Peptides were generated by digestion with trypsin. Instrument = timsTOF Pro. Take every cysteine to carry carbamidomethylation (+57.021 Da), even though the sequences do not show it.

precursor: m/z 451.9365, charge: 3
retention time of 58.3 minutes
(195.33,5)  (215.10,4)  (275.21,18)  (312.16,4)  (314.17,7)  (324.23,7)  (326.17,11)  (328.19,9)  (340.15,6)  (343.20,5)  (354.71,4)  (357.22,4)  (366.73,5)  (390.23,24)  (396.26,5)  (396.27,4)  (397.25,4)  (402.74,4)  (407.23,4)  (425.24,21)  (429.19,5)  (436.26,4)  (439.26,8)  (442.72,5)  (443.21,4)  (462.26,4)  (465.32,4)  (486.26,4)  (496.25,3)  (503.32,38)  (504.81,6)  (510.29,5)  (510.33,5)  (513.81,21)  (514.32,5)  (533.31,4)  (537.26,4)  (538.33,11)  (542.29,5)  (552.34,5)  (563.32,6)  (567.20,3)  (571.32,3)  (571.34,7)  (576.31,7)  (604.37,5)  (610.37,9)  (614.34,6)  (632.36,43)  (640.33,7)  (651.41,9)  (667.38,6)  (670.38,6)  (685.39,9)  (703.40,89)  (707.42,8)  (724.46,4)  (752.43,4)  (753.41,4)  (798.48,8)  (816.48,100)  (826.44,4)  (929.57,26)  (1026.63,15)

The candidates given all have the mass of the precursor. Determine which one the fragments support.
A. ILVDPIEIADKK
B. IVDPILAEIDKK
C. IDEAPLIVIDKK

Best fit: B

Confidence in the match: 0.99
Peaks accounted for: 816.48: y7; 703.40: y6; 632.36: y5; 503.32: y4; 929.57: y8; 390.23: y3; 425.24: b4; 513.81: y9++; 275.21: y2; 1026.63: y9; 326.17: DPI internal; 538.33: b5; 685.39: y6-H2O; 651.41: b6; 328.19: b3; 439.26: DPIL internal; 798.48: y7-H2O; 324.23: PIL internal; 314.17: LAE internal; 614.34: y5-H2O; 504.81: y9-H2O++; 510.33: a5; 343.20: y6-H2O++; 357.22: IDK internal; 397.25: a4; 215.10: VD internal; 486.26: EIDK internal; 407.23: b4-H2O; 571.32: y10++